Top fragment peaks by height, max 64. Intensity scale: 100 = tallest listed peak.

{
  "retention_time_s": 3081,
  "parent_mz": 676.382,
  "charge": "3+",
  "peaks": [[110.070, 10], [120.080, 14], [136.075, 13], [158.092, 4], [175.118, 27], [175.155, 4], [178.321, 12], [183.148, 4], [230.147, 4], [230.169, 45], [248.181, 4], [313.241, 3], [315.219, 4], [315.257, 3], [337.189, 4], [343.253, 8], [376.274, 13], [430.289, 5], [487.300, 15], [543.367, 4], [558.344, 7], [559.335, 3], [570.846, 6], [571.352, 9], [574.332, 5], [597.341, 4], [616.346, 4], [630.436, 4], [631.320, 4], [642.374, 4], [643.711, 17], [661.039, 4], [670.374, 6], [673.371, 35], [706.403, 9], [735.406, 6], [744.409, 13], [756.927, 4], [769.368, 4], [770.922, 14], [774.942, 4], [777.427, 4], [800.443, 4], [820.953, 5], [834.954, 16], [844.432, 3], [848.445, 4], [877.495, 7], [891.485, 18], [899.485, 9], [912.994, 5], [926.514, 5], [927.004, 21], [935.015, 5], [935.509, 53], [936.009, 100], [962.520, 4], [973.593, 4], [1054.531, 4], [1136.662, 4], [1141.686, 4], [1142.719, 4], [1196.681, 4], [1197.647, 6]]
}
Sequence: (tmt)-K(lac)QDAFYK(tmt)EQLAR, probability 75%
Neutral mass: 2026.124 Da
Explained peaks: 175.118 y1, 487.300 y4, 616.346 y5, 973.593 y6, 1136.662 y7, 642.374 y8²⁺, 735.406 y10²⁺, 430.289 b1, 558.344 b2, 673.371 b3, 337.189 b3²⁺, 744.409 b4, 891.485 b5, 1054.531 b6, 706.403 b7²⁺, 770.922 b8²⁺, 834.954 b9²⁺, 927.004 b11²⁺, 158.092 y1-NH3, 670.374 precursor-H2O³⁺, 120.080 immonium F, 136.075 immonium Y, 230.169 cleaved tag

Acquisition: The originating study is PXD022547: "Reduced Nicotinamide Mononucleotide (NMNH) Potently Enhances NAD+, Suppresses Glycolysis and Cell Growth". Sample species: Homo sapiens. Sample details: material: cultured cells. The proteins were cleaved with trypsin. Tandem mass spectra were obtained on Orbitrap Fusion Lumos by means of HCD fragmentation.